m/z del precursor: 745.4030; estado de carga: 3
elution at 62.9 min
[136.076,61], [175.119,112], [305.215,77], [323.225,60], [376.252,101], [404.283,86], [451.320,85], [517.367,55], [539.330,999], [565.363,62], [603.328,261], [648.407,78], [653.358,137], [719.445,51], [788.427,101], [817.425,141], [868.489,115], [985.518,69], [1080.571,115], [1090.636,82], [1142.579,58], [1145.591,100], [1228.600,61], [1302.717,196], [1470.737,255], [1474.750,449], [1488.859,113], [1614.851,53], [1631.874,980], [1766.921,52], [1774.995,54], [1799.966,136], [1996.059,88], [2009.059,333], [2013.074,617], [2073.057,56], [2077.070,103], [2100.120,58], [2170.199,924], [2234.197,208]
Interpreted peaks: 175.119 y1; 305.215 cleaved tag; 404.283 b1; 517.367 b2; 539.330 y5-64; 603.328 y5; 648.407 b3; 719.445 b4; 868.489 y8-64; 1080.571 y10-64; 1090.636 b7; 1302.717 b9; 1614.851 b12-17; 1631.874 b12; 1766.921 y16-64; 1799.966 b14; 2234.197 precursor
Top hit: [+304.2071]-VLMATNRPDTLDPALM[+15.9949]R (firm)
Elemental formula: C89[13C]7H165N25[15N]2O29S2; Theoretical neutral mass: 2233.1883 Da; Mass error: -0.5 ppm; Intensity explained: 47%; Bond coverage: 9 of 16; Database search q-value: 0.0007; Species: Rattus norvegicus; Neutral mass: 2233.187 Da; Order taken from the database: T5-R7, P8-D9, T10-D12, P13-A14, L15-M16

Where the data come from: Sampled organism(s): Rattus norvegicus. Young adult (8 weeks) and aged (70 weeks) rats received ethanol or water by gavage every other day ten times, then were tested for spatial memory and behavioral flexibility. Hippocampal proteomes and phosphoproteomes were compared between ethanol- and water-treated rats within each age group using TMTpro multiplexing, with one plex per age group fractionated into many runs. Sample conditions: material: hippocampus; time: aged (70 weeks old at start); tmt mix: ethanol gavage and water gavage rats; fraction: 8. Protease used: trypsin. Spectrometer: Q Exactive HF.